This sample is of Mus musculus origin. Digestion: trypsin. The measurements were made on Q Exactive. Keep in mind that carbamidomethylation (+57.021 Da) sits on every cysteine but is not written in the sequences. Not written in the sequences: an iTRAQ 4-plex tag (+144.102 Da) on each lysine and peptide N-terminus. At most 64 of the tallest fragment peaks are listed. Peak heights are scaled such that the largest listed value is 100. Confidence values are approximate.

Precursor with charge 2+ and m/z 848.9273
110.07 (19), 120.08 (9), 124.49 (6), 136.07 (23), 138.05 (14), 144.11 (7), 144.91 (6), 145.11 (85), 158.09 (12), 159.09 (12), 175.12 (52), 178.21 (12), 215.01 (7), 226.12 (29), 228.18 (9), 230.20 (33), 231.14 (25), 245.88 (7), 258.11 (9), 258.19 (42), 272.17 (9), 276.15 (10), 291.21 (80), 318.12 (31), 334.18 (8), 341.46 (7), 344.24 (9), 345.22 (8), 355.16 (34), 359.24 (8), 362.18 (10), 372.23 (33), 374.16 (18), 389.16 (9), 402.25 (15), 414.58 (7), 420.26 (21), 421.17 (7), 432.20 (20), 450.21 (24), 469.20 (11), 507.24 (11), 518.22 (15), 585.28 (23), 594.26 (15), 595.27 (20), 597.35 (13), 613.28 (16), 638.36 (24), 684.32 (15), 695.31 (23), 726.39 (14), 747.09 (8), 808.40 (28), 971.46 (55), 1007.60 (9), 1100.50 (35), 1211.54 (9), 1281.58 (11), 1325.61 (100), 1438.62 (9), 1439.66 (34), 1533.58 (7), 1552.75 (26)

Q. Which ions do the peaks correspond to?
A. {"175.12": "y1 +R", "507.24": "y4 +TAC", "594.26": "y5 +S", "695.31": "y6 +T", "808.40": "y7 +L", "971.46": "y8 +Y", "1100.50": "y9 +E", "1325.61": "y11 +PQ", "1439.66": "y12 +N", "258.19": "b1 +L", "372.23": "b2 +N", "597.35": "b4 +PQ", "726.39": "b5 +E", "158.09": "y1-NH3", "318.12": "y2-NH3", "389.16": "y3-NH3", "1211.54": "y10-NH3", "230.20": "a1", "344.24": "a2", "226.12": "int. PQ", "258.11": "int. QE", "355.16": "int. PQE", "421.17": "int. QEY", "469.20": "int. NPQE", "518.22": "int. PQEY", "136.07": "imm Y", "145.11": "whole tag"}

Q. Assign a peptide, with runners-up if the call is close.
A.
* LNPQEYLTSTACR (99%)

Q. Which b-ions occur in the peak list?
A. b1, b2, b4 and b5.

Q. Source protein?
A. SWI/SNF complex subunit SMARCC1 (Smarcc1, P97496), residues 499 to 511; number of other genes with the same peptide: 1.

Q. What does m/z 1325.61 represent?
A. mz=1325.61; ion=y11; description=the last 11 residues (PQEYLTSTACR), charge 1+

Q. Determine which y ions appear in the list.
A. y1, y4, y5, y6, y7, y8, y9, y11 and y12.